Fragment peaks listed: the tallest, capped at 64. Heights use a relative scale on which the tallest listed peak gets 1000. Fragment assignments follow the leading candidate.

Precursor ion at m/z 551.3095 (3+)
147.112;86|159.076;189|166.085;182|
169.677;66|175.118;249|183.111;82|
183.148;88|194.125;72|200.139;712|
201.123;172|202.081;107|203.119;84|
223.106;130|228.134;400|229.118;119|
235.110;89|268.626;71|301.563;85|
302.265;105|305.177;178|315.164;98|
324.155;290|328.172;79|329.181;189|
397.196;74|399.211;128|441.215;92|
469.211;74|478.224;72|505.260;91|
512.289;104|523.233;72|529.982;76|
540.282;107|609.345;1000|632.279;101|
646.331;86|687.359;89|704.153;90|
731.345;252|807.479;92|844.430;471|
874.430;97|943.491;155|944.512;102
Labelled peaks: y1 175.118, y5(2+) 305.177, y3 399.211, y4 512.289, y5 609.345, b6 632.279, b7 731.345, y7 807.479, b8 844.430, b9 943.491
Candidates:
  DGPPHQVLVVPLHSR with an M+1 precursor 0.90
Monoisotopic mass: 1649.9002 Da

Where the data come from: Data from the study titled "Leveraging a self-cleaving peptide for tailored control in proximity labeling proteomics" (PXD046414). The sample under study is from Homo sapiens. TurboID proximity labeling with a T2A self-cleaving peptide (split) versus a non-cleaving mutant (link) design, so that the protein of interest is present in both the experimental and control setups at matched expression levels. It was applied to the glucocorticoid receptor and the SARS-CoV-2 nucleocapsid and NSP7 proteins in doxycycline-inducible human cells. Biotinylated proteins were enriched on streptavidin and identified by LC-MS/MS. Conditions of this sample: material: cells; extract: streptavidin pull-down of biotinylated proteins. Enzymatic digestion was performed using trypsin. Measured on Q Exactive HF. Multiply charged fragments may be listed at their singly charged m/z, since the data were charge-deconvoluted.